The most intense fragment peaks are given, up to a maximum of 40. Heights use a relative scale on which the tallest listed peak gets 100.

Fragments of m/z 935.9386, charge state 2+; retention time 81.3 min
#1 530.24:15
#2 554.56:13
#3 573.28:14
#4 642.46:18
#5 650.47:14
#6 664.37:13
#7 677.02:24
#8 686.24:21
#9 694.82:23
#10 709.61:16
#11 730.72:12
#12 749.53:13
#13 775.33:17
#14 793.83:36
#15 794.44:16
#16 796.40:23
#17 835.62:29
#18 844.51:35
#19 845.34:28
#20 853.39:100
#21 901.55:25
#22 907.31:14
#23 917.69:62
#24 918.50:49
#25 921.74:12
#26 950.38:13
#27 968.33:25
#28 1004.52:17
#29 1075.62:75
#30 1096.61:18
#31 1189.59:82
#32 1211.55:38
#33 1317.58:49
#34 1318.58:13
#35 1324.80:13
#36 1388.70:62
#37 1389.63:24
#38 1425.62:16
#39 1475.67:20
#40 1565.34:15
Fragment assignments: y7 796.40 | y9 968.33 | y10 1096.61 | y11 1211.55 | y12 1324.80 | y13 1425.62 | b7 775.33 | b9 1004.52 | b10 1075.62 | b11 1189.59 | b12 1317.58 | b13 1388.70 | b13²⁺ 694.82 | b14 1475.67 | b16²⁺ 853.39 | y6-H2O 664.37 | y9-H2O 950.38 | b5-NH3 530.24 | b6-H2O 642.46 | b12 13C 1318.58 | b13 13C 1389.63
Sequence: STQETIDKTANQASETF
Confidence: 99%
Close rivals: -
Elemental formula: C77H123N21O33
Error: +1.8 ppm
Backbone bonds with an ion: 12 of 16
From protein: Adiposis regulatory factor (ADIRF, A0A8C0R9M3)
Position in protein: 49-65
Peptide ends: one end was not made by the enzyme
Order not shown by the fragments: S1-E4, E15-T16

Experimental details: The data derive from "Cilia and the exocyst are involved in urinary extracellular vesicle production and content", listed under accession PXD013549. Derived from Canis lupus familiaris. Recorded for this sample: strain: MDCK; material: extracellular vesicles from conditioned medium; medium: MEM with 5% exosome-depleted FBS; extract: ultracentrifugation pellet, tryptic digest. Protein cleavage by trypsin. Run on LTQ Orbitrap Elite. The fragment scans are low resolution (about ±0.5 m/z).